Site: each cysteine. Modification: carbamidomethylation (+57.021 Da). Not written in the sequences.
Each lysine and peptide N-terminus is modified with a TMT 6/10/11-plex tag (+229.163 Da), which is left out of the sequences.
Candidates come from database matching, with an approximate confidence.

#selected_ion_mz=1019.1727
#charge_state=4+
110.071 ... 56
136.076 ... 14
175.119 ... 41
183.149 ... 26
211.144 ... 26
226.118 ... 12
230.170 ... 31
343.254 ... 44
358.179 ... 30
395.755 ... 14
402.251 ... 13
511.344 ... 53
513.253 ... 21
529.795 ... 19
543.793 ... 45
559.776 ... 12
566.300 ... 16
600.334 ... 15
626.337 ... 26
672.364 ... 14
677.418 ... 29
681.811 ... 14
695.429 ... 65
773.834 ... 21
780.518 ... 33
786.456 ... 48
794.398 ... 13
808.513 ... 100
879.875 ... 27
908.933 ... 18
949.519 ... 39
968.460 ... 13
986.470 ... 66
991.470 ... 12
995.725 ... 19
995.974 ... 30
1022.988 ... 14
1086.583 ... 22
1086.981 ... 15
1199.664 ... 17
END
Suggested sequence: LPAPSLPLM(+15.99)MEGNGN(+0.98)GHEHCS(+79.97)DCENEEDISHNR with an M+1 precursor
ID confidence: very weak, 25%
Other contenders: LPAPSLPLM(+15.99)MEGN(+0.98)GNGHEHCS(+79.97)DCENEEDISHNR with an M+1 precursor [very weak, 25%]
Precursor neutral mass: 4072.662 Da (M+1 peak)
Interpreted peaks for the leading candidate:
* 175.119 = y1
* 513.253 = y4
* 626.337 = y5
* 343.254 = b1
* 511.344 = b3
* 695.429 = b5
* 808.513 = b6
* 677.418 = b5-H2O
* 780.518 = a6
* 358.179 = internal PLM(+15.99)
* 110.071 = imm H
* 230.170 = cleaved tag

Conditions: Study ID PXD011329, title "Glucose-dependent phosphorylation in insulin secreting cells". Material from Rattus norvegicus was analysed. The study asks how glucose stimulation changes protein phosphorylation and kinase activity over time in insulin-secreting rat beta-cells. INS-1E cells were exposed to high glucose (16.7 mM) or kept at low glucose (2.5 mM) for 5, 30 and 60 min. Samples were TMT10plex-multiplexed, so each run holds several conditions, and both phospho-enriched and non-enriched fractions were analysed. Conditions of this sample: strain: INS-1E; material: cell lysate; medium: Krebs-Ringer bicarbonate HEPES buffer; extract: TiO2 phosphopeptide-enriched; multiplexed conditions: high glucose 16.7 mM and low glucose 2.5 mM at 5, 30 and 60 min. Digestion was done with trypsin. Run on LTQ Orbitrap Elite.